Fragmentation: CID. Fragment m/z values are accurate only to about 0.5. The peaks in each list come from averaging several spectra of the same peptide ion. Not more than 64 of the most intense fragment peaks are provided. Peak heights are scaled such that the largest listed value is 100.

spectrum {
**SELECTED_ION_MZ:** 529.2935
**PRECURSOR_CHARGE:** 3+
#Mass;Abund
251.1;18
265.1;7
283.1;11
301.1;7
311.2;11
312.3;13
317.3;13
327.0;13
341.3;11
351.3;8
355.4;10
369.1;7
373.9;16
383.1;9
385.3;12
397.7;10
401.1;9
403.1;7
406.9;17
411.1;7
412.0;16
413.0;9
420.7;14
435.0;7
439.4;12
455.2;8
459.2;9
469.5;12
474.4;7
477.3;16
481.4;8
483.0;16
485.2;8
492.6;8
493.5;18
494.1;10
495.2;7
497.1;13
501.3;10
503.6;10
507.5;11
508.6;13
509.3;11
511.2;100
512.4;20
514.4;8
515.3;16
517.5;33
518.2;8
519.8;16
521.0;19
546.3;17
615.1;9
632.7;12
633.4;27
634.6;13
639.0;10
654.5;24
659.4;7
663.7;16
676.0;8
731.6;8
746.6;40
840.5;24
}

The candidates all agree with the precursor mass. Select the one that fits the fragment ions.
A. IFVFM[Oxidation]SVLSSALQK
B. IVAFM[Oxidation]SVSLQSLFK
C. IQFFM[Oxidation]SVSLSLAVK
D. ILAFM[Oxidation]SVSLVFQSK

Pick A, IFVFM[Oxidation]SVLSSALQK.

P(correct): 99%
Peak identities:
459.2  y4
546.3  y5
633.4  y6
746.6  y7
373.9  y7++
663.7  y12++
507.5  b4
840.5  b7
420.7  b7++
477.3  b8++
521.0  b9++
654.5  b5 or y12-H2O++
634.6  y6 iso1